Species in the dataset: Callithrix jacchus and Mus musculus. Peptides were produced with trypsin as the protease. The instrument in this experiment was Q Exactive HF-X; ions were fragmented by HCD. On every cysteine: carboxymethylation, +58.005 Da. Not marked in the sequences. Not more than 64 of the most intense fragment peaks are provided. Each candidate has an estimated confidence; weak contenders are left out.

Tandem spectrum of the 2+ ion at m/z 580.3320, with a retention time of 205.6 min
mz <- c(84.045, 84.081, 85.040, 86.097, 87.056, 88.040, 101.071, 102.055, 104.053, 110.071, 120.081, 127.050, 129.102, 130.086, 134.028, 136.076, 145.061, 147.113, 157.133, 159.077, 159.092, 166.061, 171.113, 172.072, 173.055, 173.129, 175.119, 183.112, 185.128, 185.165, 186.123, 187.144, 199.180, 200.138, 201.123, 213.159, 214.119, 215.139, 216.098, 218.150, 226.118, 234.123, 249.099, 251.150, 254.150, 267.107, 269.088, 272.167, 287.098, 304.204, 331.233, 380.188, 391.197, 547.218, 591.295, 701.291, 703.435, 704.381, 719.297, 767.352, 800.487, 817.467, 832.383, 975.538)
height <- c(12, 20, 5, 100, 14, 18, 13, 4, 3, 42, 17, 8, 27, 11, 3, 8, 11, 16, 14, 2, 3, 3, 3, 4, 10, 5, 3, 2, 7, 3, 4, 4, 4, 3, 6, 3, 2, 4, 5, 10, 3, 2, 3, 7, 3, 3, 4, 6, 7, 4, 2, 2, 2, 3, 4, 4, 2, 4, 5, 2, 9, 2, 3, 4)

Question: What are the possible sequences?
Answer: ALSALLSEVEK
Confidence in the match: 99%

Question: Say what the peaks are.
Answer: 84.045 [immonium E-H2O], 84.081 [immonium K-NH3], 86.097 [immonium L/I], 102.055 [immonium E], 129.102 [y1-H2O], 130.086 [y1-NH3], 147.113 [y1], 157.133 [a2], 185.128 [b2], 254.150 [b3-H2O], 591.295 [y5], 704.381 [y6], 817.467 [y7], 975.538 [y9]
Looks chimeric with: DGNVLLHEMQIQHPTASLIAK [z=4] - 173.055 [b2], 218.150 [y2], 287.098 [b3], 331.233 [y3], 703.435 [y7], 800.487 [y8]